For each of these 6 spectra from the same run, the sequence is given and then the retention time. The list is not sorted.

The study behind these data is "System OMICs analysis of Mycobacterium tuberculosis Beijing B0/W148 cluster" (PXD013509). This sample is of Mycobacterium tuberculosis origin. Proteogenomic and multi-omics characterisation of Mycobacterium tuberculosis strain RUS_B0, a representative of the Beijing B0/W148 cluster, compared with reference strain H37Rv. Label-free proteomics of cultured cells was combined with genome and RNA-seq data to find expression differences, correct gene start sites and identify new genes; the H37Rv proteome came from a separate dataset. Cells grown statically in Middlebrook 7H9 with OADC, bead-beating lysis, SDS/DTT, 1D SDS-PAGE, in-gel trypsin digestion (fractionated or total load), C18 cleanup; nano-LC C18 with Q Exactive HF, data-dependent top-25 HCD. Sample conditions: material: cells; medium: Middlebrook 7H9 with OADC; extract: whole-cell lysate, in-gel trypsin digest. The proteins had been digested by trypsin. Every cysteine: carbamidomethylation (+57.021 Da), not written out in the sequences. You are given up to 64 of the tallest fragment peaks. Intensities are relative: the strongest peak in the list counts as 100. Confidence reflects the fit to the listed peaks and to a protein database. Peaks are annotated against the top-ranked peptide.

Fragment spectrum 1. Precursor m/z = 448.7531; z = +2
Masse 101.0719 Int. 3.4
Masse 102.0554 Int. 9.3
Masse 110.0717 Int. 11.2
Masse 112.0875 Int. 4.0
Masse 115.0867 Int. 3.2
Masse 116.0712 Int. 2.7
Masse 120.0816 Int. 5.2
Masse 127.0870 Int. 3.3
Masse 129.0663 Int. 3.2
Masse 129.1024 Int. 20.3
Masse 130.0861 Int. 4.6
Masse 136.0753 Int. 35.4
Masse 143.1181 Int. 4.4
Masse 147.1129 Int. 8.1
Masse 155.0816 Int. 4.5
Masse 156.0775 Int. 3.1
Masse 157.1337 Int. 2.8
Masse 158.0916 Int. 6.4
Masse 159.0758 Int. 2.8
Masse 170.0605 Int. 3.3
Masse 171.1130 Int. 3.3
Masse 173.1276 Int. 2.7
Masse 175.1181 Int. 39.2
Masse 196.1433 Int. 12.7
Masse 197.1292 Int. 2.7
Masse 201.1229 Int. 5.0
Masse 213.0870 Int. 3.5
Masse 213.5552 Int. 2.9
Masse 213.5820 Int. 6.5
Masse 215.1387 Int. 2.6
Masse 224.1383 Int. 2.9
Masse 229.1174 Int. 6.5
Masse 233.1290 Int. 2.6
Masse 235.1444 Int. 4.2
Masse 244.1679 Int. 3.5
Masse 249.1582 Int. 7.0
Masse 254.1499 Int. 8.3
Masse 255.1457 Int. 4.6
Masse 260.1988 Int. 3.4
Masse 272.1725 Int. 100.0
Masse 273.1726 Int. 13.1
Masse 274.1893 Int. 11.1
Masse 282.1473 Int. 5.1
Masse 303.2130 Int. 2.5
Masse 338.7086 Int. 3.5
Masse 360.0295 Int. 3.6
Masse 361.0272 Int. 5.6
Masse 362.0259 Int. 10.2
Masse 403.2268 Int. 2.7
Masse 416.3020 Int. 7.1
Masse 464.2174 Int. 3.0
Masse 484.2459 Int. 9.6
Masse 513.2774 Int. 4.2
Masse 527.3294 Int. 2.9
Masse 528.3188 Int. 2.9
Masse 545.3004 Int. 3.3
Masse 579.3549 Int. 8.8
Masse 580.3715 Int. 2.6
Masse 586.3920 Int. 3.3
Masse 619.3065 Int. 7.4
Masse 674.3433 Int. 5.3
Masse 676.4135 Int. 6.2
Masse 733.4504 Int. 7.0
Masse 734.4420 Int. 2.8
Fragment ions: y1 +R 175.1181; y2 +K 303.2130; y3 +L 416.3020; y4 +Y 579.3549; y5 +P 676.4135; y5(2+) 338.7086; y1-NH3 158.0916; immonium R-NH3 112.0875; immonium Y 136.0753
Candidate sequences:
* YGPYLKR 99%
Elution time: 17.8 minutes

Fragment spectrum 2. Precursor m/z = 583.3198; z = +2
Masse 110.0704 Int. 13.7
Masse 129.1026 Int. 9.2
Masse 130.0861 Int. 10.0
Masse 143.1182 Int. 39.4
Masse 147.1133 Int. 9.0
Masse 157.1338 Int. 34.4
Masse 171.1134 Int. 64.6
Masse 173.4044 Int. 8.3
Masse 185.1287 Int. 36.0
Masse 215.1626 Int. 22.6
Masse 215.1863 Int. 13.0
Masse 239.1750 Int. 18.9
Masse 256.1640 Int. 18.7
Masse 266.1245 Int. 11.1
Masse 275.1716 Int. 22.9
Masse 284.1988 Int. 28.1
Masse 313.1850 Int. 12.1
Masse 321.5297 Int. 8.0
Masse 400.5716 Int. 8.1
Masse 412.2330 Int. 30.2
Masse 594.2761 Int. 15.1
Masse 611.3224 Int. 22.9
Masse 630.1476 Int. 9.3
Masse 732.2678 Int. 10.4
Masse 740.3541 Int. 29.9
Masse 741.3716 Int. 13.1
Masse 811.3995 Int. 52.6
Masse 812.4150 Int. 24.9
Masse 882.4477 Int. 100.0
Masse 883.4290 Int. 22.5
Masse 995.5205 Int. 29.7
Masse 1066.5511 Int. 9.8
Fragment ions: y1 +K 147.1133; y3 +GA 275.1716; y4 +H 412.2330; y6 +QA 611.3224; y7 +E 740.3541; y8 +A 811.3995; y9 +A 882.4477; y10 +I 995.5205; y11 +A 1066.5511; b2 +VA 171.1134; b3 +I 284.1988; y1-H2O 129.1026; y1-NH3 130.0861; a2 143.1182; internal AI-CO 157.1338; internal AI 185.1287; internal AIA 256.1640; internal AHG 266.1245; immonium H 110.0704
Candidate sequences:
* VAIAAEQAHGAK 99%
Elution time: 13.3 minutes

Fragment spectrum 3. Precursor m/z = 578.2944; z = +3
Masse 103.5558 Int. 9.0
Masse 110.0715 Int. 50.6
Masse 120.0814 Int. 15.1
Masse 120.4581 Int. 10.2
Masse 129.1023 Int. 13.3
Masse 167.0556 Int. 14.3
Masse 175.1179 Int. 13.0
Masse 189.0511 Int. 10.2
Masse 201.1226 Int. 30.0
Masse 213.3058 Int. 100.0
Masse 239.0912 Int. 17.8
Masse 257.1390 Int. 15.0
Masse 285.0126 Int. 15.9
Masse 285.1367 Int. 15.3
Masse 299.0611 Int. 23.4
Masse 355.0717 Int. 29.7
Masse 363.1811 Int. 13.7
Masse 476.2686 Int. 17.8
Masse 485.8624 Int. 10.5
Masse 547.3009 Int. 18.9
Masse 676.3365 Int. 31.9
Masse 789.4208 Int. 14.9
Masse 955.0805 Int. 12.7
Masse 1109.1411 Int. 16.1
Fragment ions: y1 +R 175.1179; y3 +GM 363.1811; y4 +I 476.2686; y5 +A 547.3009; y6 +E 676.3365; y7 +L 789.4208; b2 +HF 285.1367; a2 257.1390; immonium H 110.0715; immonium F 120.0814
Candidate sequences:
* HFTDKSDLLEAIGMR 99%
Elution time: 50.7 minutes

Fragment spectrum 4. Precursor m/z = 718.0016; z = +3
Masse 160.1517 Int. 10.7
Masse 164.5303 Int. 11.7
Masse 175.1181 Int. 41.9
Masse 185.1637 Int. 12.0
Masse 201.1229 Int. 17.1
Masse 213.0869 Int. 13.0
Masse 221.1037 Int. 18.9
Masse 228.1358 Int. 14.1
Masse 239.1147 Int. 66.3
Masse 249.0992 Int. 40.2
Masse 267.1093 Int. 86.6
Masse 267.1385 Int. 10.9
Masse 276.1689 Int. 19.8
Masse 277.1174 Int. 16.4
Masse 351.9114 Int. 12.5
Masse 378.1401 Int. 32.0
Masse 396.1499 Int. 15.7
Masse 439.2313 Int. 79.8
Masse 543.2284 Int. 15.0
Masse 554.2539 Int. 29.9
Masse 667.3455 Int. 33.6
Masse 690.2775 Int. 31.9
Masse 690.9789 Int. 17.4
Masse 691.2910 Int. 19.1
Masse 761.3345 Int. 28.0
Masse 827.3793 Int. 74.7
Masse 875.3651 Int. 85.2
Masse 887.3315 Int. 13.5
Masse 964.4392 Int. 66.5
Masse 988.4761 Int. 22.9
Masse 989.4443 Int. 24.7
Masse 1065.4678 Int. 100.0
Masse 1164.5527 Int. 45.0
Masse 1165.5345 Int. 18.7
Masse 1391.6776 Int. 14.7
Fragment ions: y1 +R 175.1181; y2 +T 276.1689; y3 +Y 439.2313; y4 +D 554.2539; y5 +L 667.3455; y6 +C 827.3793; y7 +H 964.4392; y8 +T 1065.4678; y9 +V 1164.5527; y11 +NL 1391.6776; b2 +HE 267.1093; b3 +E 396.1499; b4 +F 543.2284; b5 +F 690.2775; b6 +A 761.3345; b7 +N 875.3651; b16(2+) 989.4443; b2-H2O 249.0992; b3-H2O 378.1401; a2 239.1147; internal VT 201.1229; internal NL 228.1358; internal EF 277.1174
Candidate sequences:
* HEEFFANLVTHCLDYTR 99%
Elution time: 76.0 minutes

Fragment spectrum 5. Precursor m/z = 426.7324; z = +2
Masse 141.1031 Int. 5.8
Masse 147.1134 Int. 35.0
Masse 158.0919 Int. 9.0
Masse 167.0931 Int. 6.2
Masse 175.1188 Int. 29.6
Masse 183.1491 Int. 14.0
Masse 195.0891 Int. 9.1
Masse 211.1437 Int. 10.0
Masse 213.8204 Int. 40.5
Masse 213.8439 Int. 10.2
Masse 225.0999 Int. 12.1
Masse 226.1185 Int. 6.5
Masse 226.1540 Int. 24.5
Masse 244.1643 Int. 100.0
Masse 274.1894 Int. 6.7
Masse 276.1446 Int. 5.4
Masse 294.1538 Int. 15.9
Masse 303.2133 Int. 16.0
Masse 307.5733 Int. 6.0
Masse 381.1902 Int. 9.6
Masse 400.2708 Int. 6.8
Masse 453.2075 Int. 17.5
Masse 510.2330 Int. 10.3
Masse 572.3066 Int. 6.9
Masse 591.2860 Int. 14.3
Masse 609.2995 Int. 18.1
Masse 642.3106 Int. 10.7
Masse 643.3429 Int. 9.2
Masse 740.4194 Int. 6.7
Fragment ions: y1 +K 147.1134; y2 +P 244.1643; b3 +VGH 294.1538; b4 +S 381.1902; b6 +LD 609.2995; y2-H2O 226.1540; b3-H2O 276.1446; b6-H2O 591.2860; internal GH-CO 167.0931; internal GH 195.0891; internal HS 225.0999; internal HSLD 453.2075
Candidate sequences:
* VGHSLDPK 99%
Elution time: 14.0 minutes

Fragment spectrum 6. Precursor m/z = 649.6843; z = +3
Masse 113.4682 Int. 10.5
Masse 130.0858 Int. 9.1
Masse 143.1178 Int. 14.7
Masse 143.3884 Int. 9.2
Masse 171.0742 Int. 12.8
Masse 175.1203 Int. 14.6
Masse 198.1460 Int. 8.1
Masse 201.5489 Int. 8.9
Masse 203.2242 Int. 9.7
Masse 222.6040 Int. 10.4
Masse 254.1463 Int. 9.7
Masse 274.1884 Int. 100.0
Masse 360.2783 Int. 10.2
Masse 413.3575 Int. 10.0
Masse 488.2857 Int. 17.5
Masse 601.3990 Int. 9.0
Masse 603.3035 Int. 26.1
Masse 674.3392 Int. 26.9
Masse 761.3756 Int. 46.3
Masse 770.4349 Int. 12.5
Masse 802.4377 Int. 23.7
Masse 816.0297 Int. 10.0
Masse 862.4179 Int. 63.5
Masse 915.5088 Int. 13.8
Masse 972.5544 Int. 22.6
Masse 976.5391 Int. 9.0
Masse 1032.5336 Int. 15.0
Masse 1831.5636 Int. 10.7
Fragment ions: y1 +R 175.1203; y2 +V 274.1884; y4 +VD 488.2857; y5 +D 603.3035; y6 +A 674.3392; y7 +S 761.3756; y8 +T 862.4179; y10 +GI 1032.5336; b8 802.4377; b9 +L 915.5088; b10 +G 972.5544
Candidate sequences:
* TTGKVDSLLGITSADVDVR 99%
Elution time: 50.9 minutes